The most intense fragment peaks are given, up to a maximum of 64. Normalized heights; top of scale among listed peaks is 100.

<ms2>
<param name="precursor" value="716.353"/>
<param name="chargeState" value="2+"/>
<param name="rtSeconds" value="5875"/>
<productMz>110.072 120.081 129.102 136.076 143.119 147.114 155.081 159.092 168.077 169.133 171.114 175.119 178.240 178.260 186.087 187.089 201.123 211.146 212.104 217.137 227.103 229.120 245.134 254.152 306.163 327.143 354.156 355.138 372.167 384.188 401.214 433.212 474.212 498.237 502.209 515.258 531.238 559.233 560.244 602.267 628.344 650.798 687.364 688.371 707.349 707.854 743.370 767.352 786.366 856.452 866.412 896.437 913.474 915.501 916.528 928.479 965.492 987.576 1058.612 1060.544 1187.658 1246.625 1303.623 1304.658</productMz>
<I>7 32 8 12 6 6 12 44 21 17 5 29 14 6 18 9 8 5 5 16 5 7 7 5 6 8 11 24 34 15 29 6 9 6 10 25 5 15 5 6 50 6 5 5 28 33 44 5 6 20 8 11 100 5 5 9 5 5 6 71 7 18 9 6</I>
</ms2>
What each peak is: 120.081 = F immonium, 143.119 = internal-GL-CO, 159.092 = W immonium, 168.077 = b(2)-H2O, 171.114 = internal-GL, 175.119 = y(1), 186.087 = b(2), 201.123 = internal-LD-CO, 212.104 = internal-NP, 227.103 = internal-PE, 229.120 = internal-LD, 354.156 = b(3)-H2O, 355.138 = b(3)-NH3, 372.167 = b(3), 384.188 = y(3)-NH3, 401.214 = y(3), 433.212 = internal-FGLD, 502.209 = b(4)-NH3, 515.258 = y(4), 559.233 = b(5)-NH3, 628.344 = y(5), 707.349 = parent-H2O++, 707.854 = parent-H2O++ isotope, 743.370 = y(6), 856.452 = y(7), 913.474 = y(8), 1060.544 = y(9), 1246.625 = y(10)
ID: QGWFGLDINPER
Estimated probability: 0.99
Modifications: none
Chemical formula: C65H94N18O19
Bond coverage: 9 of 11
Precursor neutral mass: 1430.691 Da
Peptide ends: one end was not made by the enzyme

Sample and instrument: The sample originates from Moorella thermoacetica ATCC 39073. The sample was digested using trypsin. Fragment spectra were generated by HCD and measured on Orbitrap Fusion Lumos.